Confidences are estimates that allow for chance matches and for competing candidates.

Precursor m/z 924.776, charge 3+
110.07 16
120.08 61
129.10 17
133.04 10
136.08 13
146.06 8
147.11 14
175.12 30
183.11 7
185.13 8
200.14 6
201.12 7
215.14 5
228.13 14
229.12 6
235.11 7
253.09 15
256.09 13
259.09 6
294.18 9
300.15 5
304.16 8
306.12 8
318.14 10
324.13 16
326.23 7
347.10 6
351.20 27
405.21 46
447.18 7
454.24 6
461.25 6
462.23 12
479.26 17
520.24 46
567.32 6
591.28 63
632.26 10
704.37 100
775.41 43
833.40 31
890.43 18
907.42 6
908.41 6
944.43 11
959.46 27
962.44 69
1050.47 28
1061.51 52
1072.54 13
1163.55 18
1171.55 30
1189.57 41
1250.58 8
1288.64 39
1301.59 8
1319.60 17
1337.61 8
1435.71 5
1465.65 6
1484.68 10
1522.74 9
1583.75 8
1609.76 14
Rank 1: HDAPVALADC(+57.02)LSSFVQVEELADTER (firm, 99%)
PTMs: carbamidomethylation on C10
Elemental formula: C118H186N32O43S
Intensity explained: 71%
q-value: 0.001
Residues the ladder does not order: H1-D2, P4-L7, E19-D22
What each peak is: 175.12 y1+, 304.16 y2+, 405.21 y3+, 833.40 y7+, 962.44 y8+, 1061.51 y9+, 1189.57 y10+, 1288.64 y11+, 1435.71 y12+, 1522.74 y13+, 1609.76 y14+, 253.09 b2+, 324.13 b3+, 704.37 b7+, 775.41 b8+, 890.43 b9+, 1050.47 b10+, 1163.55 b11+, 1250.58 b12+, 1337.61 b13+, 1484.68 b14+, 1583.75 b15+, 944.43 y8-H2O+, 1171.55 y10-H2O+, 306.12 b3-H2O+, 1319.60 b13-H2O+, 183.11 int. LS-H2O, 185.13 int. AL, 200.14 int. VQ-CO, 201.12 int. LS, 228.13 int. VQ, 229.12 int. VE, 235.11 int. SF, 259.09 int. EE, 300.15 int. LAD, 347.10 int. ADC(+57.02), 462.23 int. SFVQ, 110.07 immonium H, 120.08 immonium F, 133.04 immonium C(cam)

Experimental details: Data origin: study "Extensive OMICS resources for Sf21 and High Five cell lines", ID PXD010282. Species in the dataset: Spodoptera frugiperda and Trichoplusia ni. Sample conditions: strain: Sf21; material: cells; extract: tryptic peptides, high pH reversed-phase prefractionated; method: MaxQuant Andromeda peak list, HCD FTMS. Proteolytic enzyme: trypsin. Charge deconvolution was applied to those fragments whose charge was readable.